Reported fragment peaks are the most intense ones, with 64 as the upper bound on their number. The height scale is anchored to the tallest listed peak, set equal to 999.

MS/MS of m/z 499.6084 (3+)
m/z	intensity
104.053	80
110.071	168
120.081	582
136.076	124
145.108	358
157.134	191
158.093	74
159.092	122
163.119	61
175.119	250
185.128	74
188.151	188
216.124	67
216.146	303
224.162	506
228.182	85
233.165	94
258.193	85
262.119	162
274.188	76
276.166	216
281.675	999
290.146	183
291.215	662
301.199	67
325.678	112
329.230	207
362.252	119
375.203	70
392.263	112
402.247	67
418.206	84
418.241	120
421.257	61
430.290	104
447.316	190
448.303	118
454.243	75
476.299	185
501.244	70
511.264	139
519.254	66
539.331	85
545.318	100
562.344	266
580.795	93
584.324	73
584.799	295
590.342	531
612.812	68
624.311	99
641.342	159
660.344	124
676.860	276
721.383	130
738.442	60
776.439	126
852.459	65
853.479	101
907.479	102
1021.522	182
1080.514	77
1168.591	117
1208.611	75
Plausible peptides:
#1 (itraq4)-ALFNMVDDRK(itraq4): 99%
Monoisotopic mass: 1495.8061 Da
Error: -1.8 ppm
Bond coverage: 8 of 9
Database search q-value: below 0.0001
Protein: Cytosolic 5'-nucleotidase 1B (Nt5c1b, Q91YE9)
Organism: Mus musculus
Observed mass: 1495.803 Da
Order taken from the database: V6-D7
Fragment annotation:
104.053	80	imm M
110.071	168	?
120.081	582	imm F
136.076	124	?
145.108	358	whole tag
157.134	191	?
158.093	74	?
159.092	122	?
163.119	61	?
175.119	250	?
185.128	74	?
188.151	188	a1
216.124	67	?
216.146	303	b1
224.162	506	y2^2+
228.182	85	?
233.165	94	?
258.193	85	?
262.119	162	int FN
274.188	76	y1-NH3
276.166	216	?
281.675	999	y3^2+
290.146	183	?
291.215	662	y1
301.199	67	?
325.678	112	?
329.230	207	b2
362.252	119	?
375.203	70	int LFN
392.263	112	?
402.247	67	?
418.206	84	?
418.241	120	?
421.257	61	?
430.290	104	y2-NH3
447.316	190	y2
448.303	118	a3
454.243	75	y6^2+
476.299	185	b3
501.244	70	?
511.264	139	y7^2+
519.254	66	?
539.331	85	?
545.318	100	y3-NH3
562.344	266	y3
580.795	93	?
584.324	73	?
584.799	295	y8^2+
590.342	531	b4
612.812	68	?
624.311	99	?
641.342	159	y9^2+
660.344	124	y4-NH3
676.860	276	?
721.383	130	b5
738.442	60	?
776.439	126	y5
852.459	65	?
853.479	101	?
907.479	102	y6
1021.522	182	y7
1080.514	77	?
1168.591	117	y8
1208.611	75	?

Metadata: The biological material was derived from Mus musculus. Experimental condition: material: sperm; itraq mix: Cmtm4 knockout and wild type. Protease: trypsin. The instrument was Q Exactive.